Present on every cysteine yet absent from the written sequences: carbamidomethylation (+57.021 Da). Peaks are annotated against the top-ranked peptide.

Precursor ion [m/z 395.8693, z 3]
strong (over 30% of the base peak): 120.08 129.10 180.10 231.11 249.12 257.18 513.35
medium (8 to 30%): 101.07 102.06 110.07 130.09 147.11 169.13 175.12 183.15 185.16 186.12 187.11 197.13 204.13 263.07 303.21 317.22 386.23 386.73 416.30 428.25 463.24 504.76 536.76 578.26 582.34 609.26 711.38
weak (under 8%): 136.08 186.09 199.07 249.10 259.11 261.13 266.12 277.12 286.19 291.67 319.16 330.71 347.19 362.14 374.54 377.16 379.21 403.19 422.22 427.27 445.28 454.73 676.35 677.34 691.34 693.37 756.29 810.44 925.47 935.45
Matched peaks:
147.11 y1 +K
204.13 y2 +G
317.22 y3 +I
445.28 y4 +Q
582.34 y5 +H
291.67 y5^2+
711.38 y6 +E
810.44 y7 +V
925.47 y8 +D
463.24 y8^2+
536.76 y9^2+ +M(ox)
261.13 b2 +LM(ox)
129.10 y1-H2O
130.09 y1-NH3
186.12 y2-H2O
187.11 y2-NH3
427.27 y4-H2O
428.25 y4-NH3
693.37 y6-H2O
347.19 y6-H2O^2+
454.73 y8-NH3^2+
197.13 b2-CH4SO
374.54 parent-CH4SO^3+
362.14 int. M(ox)DV
379.21 int. HQI
101.07 Q immonium
102.06 E immonium
110.07 H immonium
Proposed peptide: LM(ox)DVEHQIGK
Reliability: firm, 99%
Close rivals: -
Chemical formula: C50H84N14O17S
Calculated monoisotopic mass: 1184.5860 Da
Precursor mass error: +0.1 ppm
Matched intensity: 34%
Bond coverage: 9 of 9
Neutral mass: 1184.586 Da
Order taken from the database: none

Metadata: The digest was prepared with trypsin. Peptides were fragmented with HCD and the spectra were recorded on Q Exactive.